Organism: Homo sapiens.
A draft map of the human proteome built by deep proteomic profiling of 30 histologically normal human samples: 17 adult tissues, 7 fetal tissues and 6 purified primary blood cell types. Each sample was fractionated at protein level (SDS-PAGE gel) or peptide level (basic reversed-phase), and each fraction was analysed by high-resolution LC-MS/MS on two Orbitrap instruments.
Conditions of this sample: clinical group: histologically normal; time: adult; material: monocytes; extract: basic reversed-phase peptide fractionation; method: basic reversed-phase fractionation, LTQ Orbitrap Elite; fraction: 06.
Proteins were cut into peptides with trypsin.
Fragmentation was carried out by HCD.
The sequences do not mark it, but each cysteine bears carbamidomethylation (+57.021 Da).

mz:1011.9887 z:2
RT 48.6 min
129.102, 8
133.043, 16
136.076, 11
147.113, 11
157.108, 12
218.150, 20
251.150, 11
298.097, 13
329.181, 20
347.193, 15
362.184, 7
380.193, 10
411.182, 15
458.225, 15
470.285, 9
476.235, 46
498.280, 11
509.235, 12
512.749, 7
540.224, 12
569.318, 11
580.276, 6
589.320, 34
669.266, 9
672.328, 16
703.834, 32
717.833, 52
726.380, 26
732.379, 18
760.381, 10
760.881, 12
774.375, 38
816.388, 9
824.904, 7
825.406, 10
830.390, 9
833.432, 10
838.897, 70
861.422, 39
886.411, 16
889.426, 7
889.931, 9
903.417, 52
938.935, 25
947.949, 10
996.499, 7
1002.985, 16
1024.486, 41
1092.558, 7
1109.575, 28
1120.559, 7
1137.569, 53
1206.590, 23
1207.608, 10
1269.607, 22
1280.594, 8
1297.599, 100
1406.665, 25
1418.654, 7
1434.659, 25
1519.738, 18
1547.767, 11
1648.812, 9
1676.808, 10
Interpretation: RQNVAYEYLCHLEEAK
Confidence: very high, 99%
Modified residues: only the fixed ones
Elemental formula: C88H135N25O28S
Monoisotopic mass: 2021.9629 Da
Source protein: Ras GTPase-activating-like protein IQGAP1 (IQGAP1, P46940)
Observed mass: 2021.963 Da
Peak assignments: 147.113 = y1, 218.150 = y2, 347.193 = y3, 476.235 = y4, 589.320 = y5, 726.380 = y6, 886.411 = y7, 498.280 = b4, 569.318 = b5, 732.379 = b6, 861.422 = b7, 1024.486 = b8, 512.749 = b8^2, 1137.569 = b9, 1297.599 = b10, 1434.659 = b11, 717.833 = b11^2, 774.375 = b12^2, 838.897 = b13^2, 903.417 = b14^2, 938.935 = b15^2, 129.102 = y1-18, 329.181 = y3-18, 458.225 = y4-18, 830.390 = b13-17^2, 470.285 = a4, 833.432 = a7, 1109.575 = a9, 1269.607 = a10, 1406.665 = a11, 1002.985 = p-18^2, 251.150 = int HL, 298.097 = int CH, 362.184 = int HLE-18, 380.193 = int HLE, 411.182 = int LCH, 509.235 = int HLEE, 540.224 = int CHLE, 133.043 = imm(C(cam)), 136.076 = imm(Y)